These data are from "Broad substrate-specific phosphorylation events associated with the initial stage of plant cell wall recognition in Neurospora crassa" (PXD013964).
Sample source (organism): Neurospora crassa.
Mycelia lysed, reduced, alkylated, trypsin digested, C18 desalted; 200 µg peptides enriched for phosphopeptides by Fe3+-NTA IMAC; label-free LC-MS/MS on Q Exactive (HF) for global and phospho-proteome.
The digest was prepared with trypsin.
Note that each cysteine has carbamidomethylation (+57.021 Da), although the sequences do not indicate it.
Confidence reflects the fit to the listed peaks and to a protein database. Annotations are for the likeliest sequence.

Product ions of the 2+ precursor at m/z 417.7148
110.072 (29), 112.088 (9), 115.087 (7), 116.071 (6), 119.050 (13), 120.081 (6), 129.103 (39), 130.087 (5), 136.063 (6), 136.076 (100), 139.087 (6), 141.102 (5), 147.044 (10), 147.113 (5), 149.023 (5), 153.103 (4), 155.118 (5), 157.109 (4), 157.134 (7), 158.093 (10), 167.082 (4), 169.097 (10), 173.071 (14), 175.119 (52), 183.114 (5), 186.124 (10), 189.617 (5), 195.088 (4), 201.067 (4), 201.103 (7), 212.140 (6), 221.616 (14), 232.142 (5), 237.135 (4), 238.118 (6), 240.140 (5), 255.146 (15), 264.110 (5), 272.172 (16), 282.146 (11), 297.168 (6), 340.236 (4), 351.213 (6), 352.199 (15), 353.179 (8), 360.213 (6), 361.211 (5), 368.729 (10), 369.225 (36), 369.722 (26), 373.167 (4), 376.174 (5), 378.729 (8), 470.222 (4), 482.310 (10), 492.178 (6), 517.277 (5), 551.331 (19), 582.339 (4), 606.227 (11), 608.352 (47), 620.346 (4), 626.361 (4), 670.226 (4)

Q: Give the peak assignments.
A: 175.119 = y1, 272.172 = y2, 369.225 = y3, 482.310 = y4, 186.124 = b2, 157.109 = y1-H2O, 158.093 = y1-NH3, 351.213 = y3-H2O, 352.199 = y3-NH3, 551.331 = y5-H3PO4, 608.352 = y6-H3PO4, 169.097 = b2-NH3, 255.146 = b3-H3PO4, 368.729 = precursor-H3PO4++, 112.088 = R-NH3 immonium

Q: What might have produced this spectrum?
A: KGS[Phospho]LPPR
Chance of being right: 0.99

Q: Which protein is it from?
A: Zinc knuckle-domain-containing protein (NCU01017, Q1K8D2), residues 179 to 185.

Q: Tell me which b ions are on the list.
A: b2.

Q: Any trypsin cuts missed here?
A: 1 skipped, after K1.

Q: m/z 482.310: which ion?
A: m/z 482.310 is labelled y4, which refers to the last 4 residues (LPPR), charge 1+.